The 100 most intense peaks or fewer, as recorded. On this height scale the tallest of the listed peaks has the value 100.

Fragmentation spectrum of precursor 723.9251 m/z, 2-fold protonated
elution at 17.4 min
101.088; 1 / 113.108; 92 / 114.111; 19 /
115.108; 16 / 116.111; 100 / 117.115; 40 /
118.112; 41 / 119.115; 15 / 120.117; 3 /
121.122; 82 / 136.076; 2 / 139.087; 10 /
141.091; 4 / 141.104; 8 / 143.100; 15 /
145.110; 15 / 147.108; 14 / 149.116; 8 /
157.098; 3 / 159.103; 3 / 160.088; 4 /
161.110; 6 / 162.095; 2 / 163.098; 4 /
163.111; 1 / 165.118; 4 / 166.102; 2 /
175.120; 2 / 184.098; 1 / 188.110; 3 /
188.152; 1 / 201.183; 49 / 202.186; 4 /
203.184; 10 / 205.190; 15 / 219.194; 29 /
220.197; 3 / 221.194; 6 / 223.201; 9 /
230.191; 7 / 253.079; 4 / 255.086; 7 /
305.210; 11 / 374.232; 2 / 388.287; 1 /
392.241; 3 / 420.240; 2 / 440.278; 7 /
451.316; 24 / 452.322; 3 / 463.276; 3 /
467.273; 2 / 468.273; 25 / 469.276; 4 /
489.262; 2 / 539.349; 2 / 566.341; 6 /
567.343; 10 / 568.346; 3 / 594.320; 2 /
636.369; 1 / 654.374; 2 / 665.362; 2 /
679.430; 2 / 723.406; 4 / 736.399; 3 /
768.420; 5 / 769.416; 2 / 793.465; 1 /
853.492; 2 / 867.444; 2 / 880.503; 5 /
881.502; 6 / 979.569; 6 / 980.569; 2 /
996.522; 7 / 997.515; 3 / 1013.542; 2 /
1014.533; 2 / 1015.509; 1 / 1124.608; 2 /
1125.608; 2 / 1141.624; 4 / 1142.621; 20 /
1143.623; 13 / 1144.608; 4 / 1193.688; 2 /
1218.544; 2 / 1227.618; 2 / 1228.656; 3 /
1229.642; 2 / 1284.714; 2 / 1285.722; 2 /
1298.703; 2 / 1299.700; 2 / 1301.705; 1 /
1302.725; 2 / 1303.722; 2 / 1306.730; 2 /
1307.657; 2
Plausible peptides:
1. [iTRAQ8plex]-YVSNIDK[iTRAQ8plex], probability 99%
Modified residues: an iTRAQ 8-plex tag on the N-terminus and an iTRAQ 8-plex tag on K7 | Formula: C51[13C]14H107N15[15N]2O19 | Precursor error: +1.2 ppm | Protein's organism: Acanthochromis polyacanthus | Observed mass: 1445.836 Da
Interpreted peaks: 113.108 -> reporter ion; 114.111 -> reporter ion; 115.108 -> reporter ion; 116.111 -> reporter ion; 117.115 -> reporter ion; 118.112 -> reporter ion; 119.115 -> reporter ion; 120.117 -> reporter ion; 121.122 -> reporter ion; 136.076 -> imm Y; 305.210 -> intact tag; 440.278 -> a1; 451.316 -> y1; 452.322 -> y1 M+1; 468.273 -> b1; 469.276 -> b1 M+1; 539.349 -> a2; 566.341 -> y2; 567.343 -> b2; 568.346 -> b2 M+1; 636.369 -> b3-H2O; 654.374 -> b3; 679.430 -> y3; 768.420 -> b4; 793.465 -> y4; 880.503 -> y5; 881.502 -> b5; 979.569 -> y6; 980.569 -> y6 M+1; 996.522 -> b6

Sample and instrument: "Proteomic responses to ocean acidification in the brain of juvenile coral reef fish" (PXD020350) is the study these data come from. Taxonomy: Acanthochromis polyacanthus. Recorded for this sample: material: whole brain; time: juvenile, 5 weeks old; extract: protein, tryptic peptides, SCX fractionated; mixed channels: control and elevated CO2 (short-term, long-term, inter-generational) for sensitive and tolerant parental phenotypes. The protein sample was treated with trypsin for digestion. Mass spectrometer used: Q Exactive HF.